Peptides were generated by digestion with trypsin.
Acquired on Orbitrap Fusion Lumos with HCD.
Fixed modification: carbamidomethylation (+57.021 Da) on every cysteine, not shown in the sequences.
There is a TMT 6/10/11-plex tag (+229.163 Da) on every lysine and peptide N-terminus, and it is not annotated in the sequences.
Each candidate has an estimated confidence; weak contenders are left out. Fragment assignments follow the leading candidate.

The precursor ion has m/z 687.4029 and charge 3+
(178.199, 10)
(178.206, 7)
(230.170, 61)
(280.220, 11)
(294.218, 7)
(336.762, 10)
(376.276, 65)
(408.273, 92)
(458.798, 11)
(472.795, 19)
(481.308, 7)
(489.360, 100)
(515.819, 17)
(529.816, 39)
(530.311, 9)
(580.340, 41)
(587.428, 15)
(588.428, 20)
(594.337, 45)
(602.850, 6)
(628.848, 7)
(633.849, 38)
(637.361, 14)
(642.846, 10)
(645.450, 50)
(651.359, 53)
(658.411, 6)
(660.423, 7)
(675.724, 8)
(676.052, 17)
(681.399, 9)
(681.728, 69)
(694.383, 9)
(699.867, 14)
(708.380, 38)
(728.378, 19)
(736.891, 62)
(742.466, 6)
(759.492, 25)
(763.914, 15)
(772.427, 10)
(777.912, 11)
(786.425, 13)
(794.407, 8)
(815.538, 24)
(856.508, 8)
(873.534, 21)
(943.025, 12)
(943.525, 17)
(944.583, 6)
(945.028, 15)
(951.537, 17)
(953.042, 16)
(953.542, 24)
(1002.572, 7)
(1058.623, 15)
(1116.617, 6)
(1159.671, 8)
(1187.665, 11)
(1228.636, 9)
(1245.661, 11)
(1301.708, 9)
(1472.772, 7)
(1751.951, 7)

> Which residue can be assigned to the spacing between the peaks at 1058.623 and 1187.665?
The gap amounts to 129.042; the matching residue is glutamate (E) at residue mass 129.043.

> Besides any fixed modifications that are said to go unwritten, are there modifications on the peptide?
No.

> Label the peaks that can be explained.
376.28 (y1 +K), 489.36 (y2 +L), 588.43 (y3 +V), 645.45 (y4 +G), 759.49 (y5 +N), 873.53 (y6 +N), 1002.57 (y7 +E), 1116.62 (y8 +N), 1245.66 (y9 +E), 587.43 (b1 +K), 294.22 (b1 2+), 815.54 (b3 +ID), 408.27 (b3 2+), 944.58 (b4 +E), 472.80 (b4 2+), 1058.62 (b5 +N), 529.82 (b5 2+), 1187.67 (b6 +E), 594.34 (b6 2+), 1301.71 (b7 +N), 651.36 (b7 2+), 708.38 (b8 2+ +N), 1472.77 (b9 +G), 736.89 (b9 2+), 786.43 (b10 2+ +V), 742.47 (y5-NH3), 856.51 (y6-NH3), 1228.64 (y9-NH3), 642.85 (b7-NH3 2+), 699.87 (b8-NH3 2+), 728.38 (b9-NH3 2+), 777.91 (b10-NH3 2+), 1159.67 (a6), 681.40 (parent-H2O 3+), 681.73 (parent-NH3 3+), 230.17 (whole tag)

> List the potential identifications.
KIDENENNGVLK (near certain, 99%)